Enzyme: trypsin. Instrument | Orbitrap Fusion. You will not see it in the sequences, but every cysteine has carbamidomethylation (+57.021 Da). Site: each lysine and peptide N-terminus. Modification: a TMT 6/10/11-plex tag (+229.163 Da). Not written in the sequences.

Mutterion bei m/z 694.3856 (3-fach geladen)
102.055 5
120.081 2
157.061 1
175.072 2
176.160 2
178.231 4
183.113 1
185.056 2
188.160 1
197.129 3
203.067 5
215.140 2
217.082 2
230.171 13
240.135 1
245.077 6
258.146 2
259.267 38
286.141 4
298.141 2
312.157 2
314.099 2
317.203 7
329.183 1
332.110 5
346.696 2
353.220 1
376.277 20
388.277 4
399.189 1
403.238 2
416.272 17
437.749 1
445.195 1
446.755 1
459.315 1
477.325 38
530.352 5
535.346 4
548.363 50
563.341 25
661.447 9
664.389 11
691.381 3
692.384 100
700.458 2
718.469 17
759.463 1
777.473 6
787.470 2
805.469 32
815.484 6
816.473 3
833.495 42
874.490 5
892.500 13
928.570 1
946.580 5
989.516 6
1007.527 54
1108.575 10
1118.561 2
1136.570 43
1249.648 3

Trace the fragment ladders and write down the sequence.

The precursor ion at m/z 694.3856 carries charge 3+, so its neutral mass is 2080.135 Da.

Beginning at water plus a proton (19.018), read the y ions from the C-terminus:
y1 376.277: +357.259 = K(+229.16)
y2 477.325: +101.048 = T
y3 548.363: +71.038 = A
y4 661.447: +113.084 = L/I
y5 718.469: +57.022 = G
Going from the last y ion to the whole peptide (MH+): 1362.67 = residues not identified by this step

b-ion ladder, read starting at the N-terminus, from a single proton (1.007):
b1 317.203: +316.196 = S with the terminal +229.16
b2 416.272: +99.069 = V
b3 563.341: +147.069 = F
b4 692.384: +129.043 = E
b5 805.469: +113.085 = L/I
b6 892.500: +87.031 = S
b7 1007.527: +115.027 = D
b8 1136.570: +129.043 = E
b9 1249.648: +113.078 = L/I

Given the precursor mass, the b ion at 1249.648 and the y ion at 718.469 break bonds that are 114.03 apart: N

The peptide matched here is SVFEISDEINGLATK; its mass is calculated as 2080.146 Da. The steps do not tell L from I, so the letters chosen there are not shown by the ladders.

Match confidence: 90%
Ion assignments: 376.28 -> y1; 477.33 -> y2; 548.36 -> y3; 661.45 -> y4; 718.47 -> y5; 317.20 -> b1; 416.27 -> b2; 563.34 -> b3; 692.38 -> b4; 805.47 -> b5; 892.50 -> b6; 1007.53 -> b7; 1136.57 -> b8; 1249.65 -> b9; 459.32 -> y2-H2O; 530.35 -> y3-H2O; 700.46 -> y5-H2O; 815.48 -> y6-NH3; 928.57 -> y7-NH3; 874.49 -> b6-H2O; 989.52 -> b7-H2O; 1118.56 -> b8-H2O; 388.28 -> a2; 535.35 -> a3; 664.39 -> a4; 777.47 -> a5; 1108.58 -> a8; 175.07 -> int SD-CO; 185.06 -> int SD-H2O; 203.07 -> int SD; 217.08 -> int DE-CO; 245.08 -> int DE; 314.10 -> int SDE-H2O; 332.11 -> int SDE; 445.20 -> int EISD; 102.06 -> E immonium; 120.08 -> F immonium; 230.17 -> whole tag